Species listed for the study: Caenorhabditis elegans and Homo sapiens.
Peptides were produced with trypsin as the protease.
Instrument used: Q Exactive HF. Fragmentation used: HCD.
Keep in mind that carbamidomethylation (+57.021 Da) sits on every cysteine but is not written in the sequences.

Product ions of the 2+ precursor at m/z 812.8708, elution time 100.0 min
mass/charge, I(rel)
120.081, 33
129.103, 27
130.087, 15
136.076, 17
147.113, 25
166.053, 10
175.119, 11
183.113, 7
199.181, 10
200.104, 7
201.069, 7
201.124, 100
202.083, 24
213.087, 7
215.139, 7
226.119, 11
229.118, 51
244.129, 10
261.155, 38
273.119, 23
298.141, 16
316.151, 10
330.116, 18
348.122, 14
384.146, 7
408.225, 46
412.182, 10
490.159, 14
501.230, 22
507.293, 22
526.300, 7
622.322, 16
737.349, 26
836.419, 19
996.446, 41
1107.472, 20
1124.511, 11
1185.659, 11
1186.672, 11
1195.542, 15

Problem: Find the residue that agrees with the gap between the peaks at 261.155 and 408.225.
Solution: The match is phenylalanine (F): gap 147.070, residue mass 147.068.

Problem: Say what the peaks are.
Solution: {"147.113": "y1 +K", "261.155": "y2 +N", "408.225": "y3 +F", "507.293": "y4 +V", "622.322": "y5 +D", "737.349": "y6 +D", "836.419": "y7 +V", "996.446": "y8 +C", "1124.511": "y9 +Q", "1195.542": "y10 +A", "229.118": "b2 +DL", "316.151": "b3 +S", "501.230": "b5 +NA", "129.103": "y1-H2O", "130.087": "y1-NH3", "244.129": "y2-NH3", "1107.472": "y9-NH3", "298.141": "b3-H2O", "412.182": "b4-H2O", "201.124": "a2", "200.104": "internal AQ", "202.083": "internal SN", "273.119": "internal SNA", "490.159": "internal CVDD", "120.081": "immonium F"}

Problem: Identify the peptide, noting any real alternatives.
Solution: DLSNAQCVDDVFNK [0.99]

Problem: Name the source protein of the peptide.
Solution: Zasp-like motif domain-containing protein (pqn-22, H2KZA3, Caenorhabditis elegans), residues 1062 to 1075.

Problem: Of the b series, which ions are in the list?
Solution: b2, b3 and b5.

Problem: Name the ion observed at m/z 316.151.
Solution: m/z 316.151 corresponds to b3, i.e. the first 3 residues (DLS), charge 1+.